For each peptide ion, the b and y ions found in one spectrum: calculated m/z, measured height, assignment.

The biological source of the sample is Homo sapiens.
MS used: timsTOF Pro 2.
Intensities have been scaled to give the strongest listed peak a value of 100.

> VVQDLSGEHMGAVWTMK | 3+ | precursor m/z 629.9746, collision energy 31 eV
283.14 28 y4^2
327.20 21 b3
379.20 31 y3
442.23 27 b4
530.76 18 y9^2
555.31 29 b5
565.28 51 y4
623.79 53 y11^2
642.35 10 b6
664.35 14 y5
667.30 40 y12^2
723.85 56 y13^2
735.39 5 y6
781.36 48 y14^2
792.41 32 y7
805.89 24 b15^2
845.39 100 y15^2
894.92 55 y16^2
923.45 21 y8
1060.51 19 y9
1096.51 9 b10
1224.57 8 b12
1246.57 10 y11
1333.60 26 y12

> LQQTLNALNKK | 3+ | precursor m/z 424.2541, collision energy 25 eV
242.15 40 b2
275.21 36 y2
287.19 38 y5^2
370.21 22 b3
389.25 55 y3
451.28 41 y8^2
471.26 47 b4
502.33 62 y4
515.31 33 y9^2
562.82 37 b10^2
573.37 100 y5
579.34 65 y10^2
584.34 36 b5
687.41 55 y6
698.38 33 b6
769.42 18 b7
800.50 28 y7
901.55 36 y8
1029.61 28 y9

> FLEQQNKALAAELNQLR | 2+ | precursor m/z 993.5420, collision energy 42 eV
643.39 100 y5
646.32 54 b5
760.36 80 b6
772.43 59 y6
843.47 51 y7
914.51 50 y8
959.49 15 b8
1027.59 16 y9
1098.63 64 y10
1143.62 62 b10
1226.72 14 y11
1340.76 31 y12
1468.82 74 y13

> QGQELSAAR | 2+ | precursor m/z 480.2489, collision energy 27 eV
246.16 17 y2
314.15 11 b3
317.19 26 y3
404.23 100 y4
443.19 13 b4
517.31 45 y5
556.27 8 b5
643.30 11 b6
646.35 66 y6
714.34 7 b7
774.41 16 y7
785.38 2 b8
831.43 41 y8

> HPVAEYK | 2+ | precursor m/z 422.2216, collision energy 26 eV
235.12 17 b2
310.18 26 y2
334.19 14 b3
405.22 16 b4
439.22 21 y3
510.26 44 y4
534.27 54 b5
609.32 39 y5
697.33 19 b6
706.38 100 y6